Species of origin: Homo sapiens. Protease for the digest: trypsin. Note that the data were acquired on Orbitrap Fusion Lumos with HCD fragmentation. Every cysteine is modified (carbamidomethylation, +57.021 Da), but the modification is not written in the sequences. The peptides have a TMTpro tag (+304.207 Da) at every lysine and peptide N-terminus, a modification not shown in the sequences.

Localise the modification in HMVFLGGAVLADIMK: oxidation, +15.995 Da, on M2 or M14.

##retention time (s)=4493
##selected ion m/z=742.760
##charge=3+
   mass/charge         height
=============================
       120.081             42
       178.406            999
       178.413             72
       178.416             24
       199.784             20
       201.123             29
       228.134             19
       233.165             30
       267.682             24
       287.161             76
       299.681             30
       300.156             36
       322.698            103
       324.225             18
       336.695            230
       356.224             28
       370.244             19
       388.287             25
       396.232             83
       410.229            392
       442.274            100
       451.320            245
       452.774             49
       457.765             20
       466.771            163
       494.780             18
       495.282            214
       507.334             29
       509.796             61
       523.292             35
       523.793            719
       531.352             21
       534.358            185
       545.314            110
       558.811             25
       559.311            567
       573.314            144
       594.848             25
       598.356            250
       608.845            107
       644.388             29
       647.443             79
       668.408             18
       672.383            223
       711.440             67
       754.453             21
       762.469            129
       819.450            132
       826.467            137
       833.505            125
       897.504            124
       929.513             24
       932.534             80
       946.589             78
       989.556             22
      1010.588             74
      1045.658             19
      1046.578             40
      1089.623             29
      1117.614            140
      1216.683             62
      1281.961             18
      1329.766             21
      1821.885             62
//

HMVFLGGAVLADIM(+15.99)K, modified at M14. M14 fits b4(2+) at 410.229, b7(2+) at 523.793 and b8(2+) at 559.311; the alternative, M2, fails to.

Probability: 0.99
Annotated peaks: 120.081 is F immonium, 228.134 is int(LGG), 267.682 is y2-CH4SO(2+), 287.161 is b2(2+), 299.681 is y2(2+), 300.156 is int(LAD), 324.225 is y3-CH4SO(2+), 336.695 is b3(2+), 356.224 is y3(2+), 410.229 is b4(2+), 442.274 is b1, 451.320 is y1, 457.765 is b5-H2O(2+), 466.771 is b5(2+), 495.282 is b6(2+), 523.793 is b7(2+), 534.358 is y2-CH4SO, 545.314 is a2, 559.311 is b8(2+), 573.314 is b2, 598.356 is y2, 608.845 is b9(2+), 644.388 is a3, 647.443 is y3-CH4SO, 672.383 is b3, 711.440 is y3, 762.469 is y4-CH4SO, 819.450 is b4, 826.467 is y4, 833.505 is y5-CH4SO, 897.504 is y5, 932.534 is b5, 946.589 is y6-CH4SO, 989.556 is b6, 1010.588 is y6, 1045.658 is y7-CH4SO, 1046.578 is b7, 1089.623 is a8, 1117.614 is b8, 1216.683 is b9, 1329.766 is b10